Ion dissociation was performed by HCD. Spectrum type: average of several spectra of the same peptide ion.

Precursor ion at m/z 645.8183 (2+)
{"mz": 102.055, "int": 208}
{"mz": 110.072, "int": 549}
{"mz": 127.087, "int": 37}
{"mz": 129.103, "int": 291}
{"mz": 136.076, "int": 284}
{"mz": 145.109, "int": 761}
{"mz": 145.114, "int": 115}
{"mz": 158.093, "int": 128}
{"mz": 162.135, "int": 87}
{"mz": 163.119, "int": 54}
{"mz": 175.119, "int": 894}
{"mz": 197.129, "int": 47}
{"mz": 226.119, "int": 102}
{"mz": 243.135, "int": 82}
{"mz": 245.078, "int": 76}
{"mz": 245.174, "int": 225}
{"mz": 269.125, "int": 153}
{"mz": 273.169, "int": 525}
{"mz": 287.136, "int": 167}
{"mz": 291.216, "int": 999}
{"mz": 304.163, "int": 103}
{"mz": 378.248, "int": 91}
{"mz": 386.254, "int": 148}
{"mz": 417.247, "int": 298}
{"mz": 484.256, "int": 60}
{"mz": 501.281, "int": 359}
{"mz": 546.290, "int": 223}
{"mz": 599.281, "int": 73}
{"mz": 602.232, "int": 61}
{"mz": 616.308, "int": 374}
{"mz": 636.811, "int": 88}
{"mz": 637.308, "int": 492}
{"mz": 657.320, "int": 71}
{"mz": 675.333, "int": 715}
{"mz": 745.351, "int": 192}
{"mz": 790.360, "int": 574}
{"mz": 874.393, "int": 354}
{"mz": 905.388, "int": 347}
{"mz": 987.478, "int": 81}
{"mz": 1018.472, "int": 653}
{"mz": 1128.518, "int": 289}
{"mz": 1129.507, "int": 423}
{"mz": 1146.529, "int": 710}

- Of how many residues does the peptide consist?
  Residues: 9.

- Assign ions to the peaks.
  175.119 -> y1 +R, 304.163 -> y2 +E, 417.247 -> y3 +I, 546.290 -> y4 +E, 675.333 -> y5 +E, 790.360 -> y6 +D, 905.388 -> y7 +D, 1018.472 -> y8 +L, 273.169 -> b1 +[iTRAQ4plex]-Q, 386.254 -> b2 +L, 501.281 -> b3 +D, 616.308 -> b4 +D, 745.351 -> b5 +E, 874.393 -> b6 +E, 987.478 -> b7 +I, 158.093 -> y1-NH3, 287.136 -> y2-NH3, 657.320 -> y5-H2O, 484.256 -> b3-NH3, 599.281 -> b4-NH3, 245.174 -> a1, 636.811 -> precursor-H2O++, 637.308 -> precursor-NH3++, 243.135 -> int. EI, 245.078 -> int. DE, 102.055 -> imm E, 145.109 -> intact tag

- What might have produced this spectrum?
    [iTRAQ4plex]-QLDDEEIER (confidence 0.99)

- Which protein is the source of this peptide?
  High molecular weight rhoptry protein 2 (RhopH2, C0H571), residues 388 to 396.